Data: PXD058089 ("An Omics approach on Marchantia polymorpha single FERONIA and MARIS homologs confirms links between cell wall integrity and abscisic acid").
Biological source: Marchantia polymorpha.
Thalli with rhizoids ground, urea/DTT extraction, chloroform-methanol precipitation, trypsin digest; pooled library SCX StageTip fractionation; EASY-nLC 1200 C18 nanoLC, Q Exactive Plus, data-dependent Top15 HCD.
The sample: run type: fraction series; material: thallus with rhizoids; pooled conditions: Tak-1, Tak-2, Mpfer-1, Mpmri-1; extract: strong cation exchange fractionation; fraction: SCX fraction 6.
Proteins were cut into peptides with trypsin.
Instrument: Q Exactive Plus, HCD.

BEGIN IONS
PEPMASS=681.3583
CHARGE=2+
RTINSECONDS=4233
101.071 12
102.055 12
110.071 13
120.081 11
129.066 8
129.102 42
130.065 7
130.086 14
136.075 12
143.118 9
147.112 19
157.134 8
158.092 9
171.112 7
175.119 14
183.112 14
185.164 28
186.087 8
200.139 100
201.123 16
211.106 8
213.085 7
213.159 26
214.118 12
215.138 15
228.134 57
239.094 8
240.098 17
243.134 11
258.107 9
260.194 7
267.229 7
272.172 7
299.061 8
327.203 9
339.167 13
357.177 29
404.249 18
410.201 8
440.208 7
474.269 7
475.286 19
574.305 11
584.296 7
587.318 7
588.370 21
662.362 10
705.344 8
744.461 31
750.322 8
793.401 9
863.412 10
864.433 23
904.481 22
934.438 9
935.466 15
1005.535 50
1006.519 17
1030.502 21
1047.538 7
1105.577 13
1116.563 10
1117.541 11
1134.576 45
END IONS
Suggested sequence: NLETC[+57.0215]GVLAGSLK
Match probability: 99%
Lower-ranked matches: nothing close
Formula: C57H100N16O20S
Monoisotopic mass: 1360.7021 Da
Explained intensity: 64%
Bond coverage: 9 of 12
Neutral mass: 1360.702 Da
Matched peaks: y1 = 147.112, y2 = 260.194, y4 = 404.249, y5 = 475.286, y6 = 588.370, y8 = 744.461, y9 = 904.481, y10 = 1005.535, y11 = 1134.576, b2 = 228.134, b3 = 357.177, y1-H2O = 129.102, y1-NH3 = 130.086, y11-H2O = 1116.563, y11-NH3 = 1117.541, b2-NH3 = 211.106, b3-H2O = 339.167, b4-H2O = 440.208, a2 = 200.139, internal-AG-CO = 101.071, internal-AG = 129.066, internal-SL-H2O = 183.112, internal-VL-CO = 185.164, internal-SL = 201.123, internal-VL = 213.159, internal-LE-CO = 215.138, internal-LE = 243.134, imm E = 102.055